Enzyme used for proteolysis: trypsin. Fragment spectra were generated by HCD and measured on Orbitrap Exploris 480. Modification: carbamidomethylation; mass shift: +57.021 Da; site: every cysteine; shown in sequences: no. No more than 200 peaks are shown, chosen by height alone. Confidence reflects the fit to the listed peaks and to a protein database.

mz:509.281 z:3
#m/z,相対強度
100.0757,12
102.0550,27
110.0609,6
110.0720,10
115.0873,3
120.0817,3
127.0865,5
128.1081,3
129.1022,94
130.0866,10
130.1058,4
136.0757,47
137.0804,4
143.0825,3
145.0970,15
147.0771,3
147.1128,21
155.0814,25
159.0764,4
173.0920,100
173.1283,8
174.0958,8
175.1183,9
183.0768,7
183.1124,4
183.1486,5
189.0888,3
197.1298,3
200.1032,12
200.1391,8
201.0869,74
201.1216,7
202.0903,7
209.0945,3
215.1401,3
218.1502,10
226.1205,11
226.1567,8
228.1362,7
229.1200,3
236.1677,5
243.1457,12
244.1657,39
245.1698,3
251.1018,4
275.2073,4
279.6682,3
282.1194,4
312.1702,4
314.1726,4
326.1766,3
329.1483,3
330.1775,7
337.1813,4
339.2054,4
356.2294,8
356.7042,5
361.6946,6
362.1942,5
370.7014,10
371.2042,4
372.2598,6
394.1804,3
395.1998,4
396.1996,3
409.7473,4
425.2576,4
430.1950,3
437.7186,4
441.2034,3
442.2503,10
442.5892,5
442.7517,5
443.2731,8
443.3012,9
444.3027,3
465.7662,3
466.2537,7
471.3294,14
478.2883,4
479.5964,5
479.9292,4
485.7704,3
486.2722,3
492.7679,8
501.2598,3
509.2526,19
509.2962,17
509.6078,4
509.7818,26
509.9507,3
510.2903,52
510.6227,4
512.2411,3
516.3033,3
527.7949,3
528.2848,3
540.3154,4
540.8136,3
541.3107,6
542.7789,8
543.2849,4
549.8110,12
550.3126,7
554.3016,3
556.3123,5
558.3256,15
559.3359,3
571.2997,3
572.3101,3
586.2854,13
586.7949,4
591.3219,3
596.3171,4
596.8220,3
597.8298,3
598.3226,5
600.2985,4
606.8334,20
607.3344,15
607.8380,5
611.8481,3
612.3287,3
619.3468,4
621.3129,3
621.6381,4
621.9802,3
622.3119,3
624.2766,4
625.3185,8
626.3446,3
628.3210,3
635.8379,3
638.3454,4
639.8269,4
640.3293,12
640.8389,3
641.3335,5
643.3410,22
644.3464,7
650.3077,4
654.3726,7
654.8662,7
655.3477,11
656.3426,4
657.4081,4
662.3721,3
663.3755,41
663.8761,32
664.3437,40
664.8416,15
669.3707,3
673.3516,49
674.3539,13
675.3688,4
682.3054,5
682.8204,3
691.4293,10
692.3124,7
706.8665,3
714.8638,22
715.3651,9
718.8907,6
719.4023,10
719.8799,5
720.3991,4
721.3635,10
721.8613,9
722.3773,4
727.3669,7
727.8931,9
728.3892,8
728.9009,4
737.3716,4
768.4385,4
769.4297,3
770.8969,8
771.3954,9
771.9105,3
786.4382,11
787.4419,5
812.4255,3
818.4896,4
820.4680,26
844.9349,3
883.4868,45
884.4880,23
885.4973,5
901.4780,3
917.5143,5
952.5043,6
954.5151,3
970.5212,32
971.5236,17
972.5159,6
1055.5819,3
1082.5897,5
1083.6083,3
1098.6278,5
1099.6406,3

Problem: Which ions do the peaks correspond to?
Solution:
102.0550  imm. E
129.1022  y1-H2O
130.0866  y1-NH3
130.1058  y1-H2O M+1
147.1128  y1
173.0920  a2
174.0958  a2 M+1
183.0768  b2-H2O
200.1391  internal AK
201.0869  b2
201.1216  internal LD-CO
202.0903  b2 M+1
226.1567  y2-H2O
228.1362  internal LN
229.1200  internal LD
243.1457  internal NK
244.1657  y2
245.1698  y2 M+1
279.6682  y5++
314.1726  b3
330.1775  internal NKS
337.1813  y6++
356.2294  internal LNK
361.6946  b7-H2O++
362.1942  b7-H2O++ M+1
370.7014  b7++
371.2042  b7++ M+1
372.2598  y3
430.1950  internal DDAK
442.2503  y8++
442.5892  y12+++
442.7517  y8++ M+1
443.3012  y4
444.3027  y4 M+1
540.3154  y5-H2O
549.8110  y10++
550.3126  y10++ M+1
556.3123  b5
558.3256  y5
597.8298  y11-H2O++
598.3226  y11-NH3++
606.8334  y11++
607.3344  y11++ M+1
607.8380  y11++ M+2
640.3293  internal PLDDAK
641.3335  internal PLDDAK M+1
643.3410  b6
644.3464  b6 M+1
654.3726  y12-H2O++
654.8662  y12-NH3++
655.3477  y6-H2O
663.3755  y12++
663.8761  y12++ M+1
673.3516  y6
674.3539  y6 M+1
718.8907  y13-H2O++
722.3773  b7-H2O
727.8931  y13++
728.3892  y13++ M+1
786.4382  y7
787.4419  y7 M+1
883.4868  y8
884.4880  y8 M+1
885.4973  y8 M+2
952.5043  y9-H2O
970.5212  y9
971.5236  y9 M+1

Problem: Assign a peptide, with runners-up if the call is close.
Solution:
#1 AELNKSPLDDAKPK [0.99]